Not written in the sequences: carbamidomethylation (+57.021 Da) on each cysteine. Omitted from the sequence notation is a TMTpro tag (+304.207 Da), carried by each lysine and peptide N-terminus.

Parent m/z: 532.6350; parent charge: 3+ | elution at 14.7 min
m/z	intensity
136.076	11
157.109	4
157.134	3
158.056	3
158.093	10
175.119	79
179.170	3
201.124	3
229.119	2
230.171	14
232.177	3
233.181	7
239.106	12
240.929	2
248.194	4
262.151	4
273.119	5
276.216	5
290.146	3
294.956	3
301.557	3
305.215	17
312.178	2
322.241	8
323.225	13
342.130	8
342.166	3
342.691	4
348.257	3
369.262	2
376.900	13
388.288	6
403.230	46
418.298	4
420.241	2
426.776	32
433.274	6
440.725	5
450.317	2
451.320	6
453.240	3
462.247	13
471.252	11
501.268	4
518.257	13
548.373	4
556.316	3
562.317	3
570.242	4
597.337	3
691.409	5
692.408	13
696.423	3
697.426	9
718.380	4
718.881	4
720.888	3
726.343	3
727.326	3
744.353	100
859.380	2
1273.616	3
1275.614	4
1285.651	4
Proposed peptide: KDPEDLDR
Probability: 99%
Modified residues: only the fixed ones
Molecular formula: C56[13C]14H116N14[15N]4O23
Explained intensity: 58%
Bond coverage: 6 of 7
Protein match: Nexilin (Nexn, Q9Z2J4)
Position in protein: 171-178
Neutral mass: 1594.883 Da
Residues whose order the peaks leave open: P3-E4
Interpreted peaks: 175.119 (y1), 290.146 (y2), 403.230 (y3), 518.257 (y4), 744.353 (y6), 859.380 (y7), 369.262 (b1^2), 426.776 (b2^2), 597.337 (b5^2), 157.109 (y1-H2O), 158.093 (y1-NH3), 273.119 (y2-NH3), 726.343 (y6-H2O), 727.326 (y6-NH3), 201.124 (internal DL-CO), 229.119 (internal DL), 342.130 (internal DPE), 570.242 (internal PEDLD), 305.215 (tag ion)

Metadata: Sample origin: Rattus norvegicus. Proteins were digested with trypsin. The mass spectrometer used was Orbitrap Fusion, with HCD as the fragmentation method.